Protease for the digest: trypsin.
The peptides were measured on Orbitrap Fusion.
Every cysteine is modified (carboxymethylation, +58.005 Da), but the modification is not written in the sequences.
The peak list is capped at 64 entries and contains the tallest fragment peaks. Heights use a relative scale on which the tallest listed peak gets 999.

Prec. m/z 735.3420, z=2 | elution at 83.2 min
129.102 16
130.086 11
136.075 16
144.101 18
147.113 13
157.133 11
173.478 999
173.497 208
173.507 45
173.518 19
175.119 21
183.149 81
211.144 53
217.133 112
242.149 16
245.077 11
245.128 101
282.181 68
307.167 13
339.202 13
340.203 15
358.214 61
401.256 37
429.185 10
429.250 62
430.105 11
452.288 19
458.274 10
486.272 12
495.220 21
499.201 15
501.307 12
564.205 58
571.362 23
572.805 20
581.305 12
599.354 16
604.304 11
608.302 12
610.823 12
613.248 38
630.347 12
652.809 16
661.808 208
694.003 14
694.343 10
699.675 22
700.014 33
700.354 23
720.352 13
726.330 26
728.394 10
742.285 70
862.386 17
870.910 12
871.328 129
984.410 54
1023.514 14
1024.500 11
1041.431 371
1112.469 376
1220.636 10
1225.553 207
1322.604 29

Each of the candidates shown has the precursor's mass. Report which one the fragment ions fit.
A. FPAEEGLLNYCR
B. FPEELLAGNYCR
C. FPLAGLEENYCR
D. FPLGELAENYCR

C; FPLAGLEENYCR. b and y ions that find a matching peak: 8 for A, 7 for B, 17 for C and 11 for D.

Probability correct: 0.99
What each peak is: [(136.075, "Imm-Y"), (175.119, "y1"), (183.149, "internal PL-CO"), (211.144, "internal PL"), (217.133, "a2"), (242.149, "internal LAG"), (245.128, "b2"), (282.181, "internal PLA"), (339.202, "internal PLAG"), (340.203, "b3-H2O"), (358.214, "b3"), (401.256, "a4"), (429.250, "b4"), (452.288, "internal PLAGL"), (458.274, "a5"), (486.272, "b5"), (499.201, "y3"), (571.362, "a6"), (599.354, "b6"), (613.248, "y4"), (652.809, "y11-H2O 2+"), (661.808, "y11 2+"), (726.330, "p-H2O 2+"), (728.394, "b7"), (742.285, "y5"), (871.328, "y6"), (984.410, "y7"), (1041.431, "y8"), (1112.469, "y9"), (1225.553, "y10"), (1322.604, "y11")]